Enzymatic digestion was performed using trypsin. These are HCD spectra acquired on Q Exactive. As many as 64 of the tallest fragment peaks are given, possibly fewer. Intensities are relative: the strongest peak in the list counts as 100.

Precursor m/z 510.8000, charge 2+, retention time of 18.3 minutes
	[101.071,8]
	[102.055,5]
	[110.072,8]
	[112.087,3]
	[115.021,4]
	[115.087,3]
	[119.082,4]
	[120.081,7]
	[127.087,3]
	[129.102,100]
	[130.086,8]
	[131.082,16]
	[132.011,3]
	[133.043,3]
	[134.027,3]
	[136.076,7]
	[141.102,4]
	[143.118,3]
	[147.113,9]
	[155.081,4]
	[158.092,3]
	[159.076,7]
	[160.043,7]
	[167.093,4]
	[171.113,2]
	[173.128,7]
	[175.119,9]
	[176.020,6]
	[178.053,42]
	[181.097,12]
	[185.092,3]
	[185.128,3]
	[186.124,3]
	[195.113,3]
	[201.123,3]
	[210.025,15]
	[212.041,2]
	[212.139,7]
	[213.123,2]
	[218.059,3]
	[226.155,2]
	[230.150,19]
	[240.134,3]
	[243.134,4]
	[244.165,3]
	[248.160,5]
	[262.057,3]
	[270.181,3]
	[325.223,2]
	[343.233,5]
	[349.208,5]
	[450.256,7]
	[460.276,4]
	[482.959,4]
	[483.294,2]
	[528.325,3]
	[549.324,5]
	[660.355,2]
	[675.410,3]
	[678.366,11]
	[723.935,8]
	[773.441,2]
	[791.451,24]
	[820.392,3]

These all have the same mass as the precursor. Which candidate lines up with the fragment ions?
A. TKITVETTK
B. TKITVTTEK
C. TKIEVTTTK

TKIEVTTTK, candidate C.

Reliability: 0.99
Fragment ions:
mz,ion
102.055,imm(E)
129.102,y1-H2O
130.086,y1-NH3
147.113,y1
212.139,b2-H2O
213.123,b2-NH3
230.150,b2
248.160,y2
325.223,b3-H2O
343.233,b3
349.208,y3
450.256,y4
460.276,y8++
549.324,y5
660.355,y6-H2O
678.366,y6
773.441,b7
791.451,y7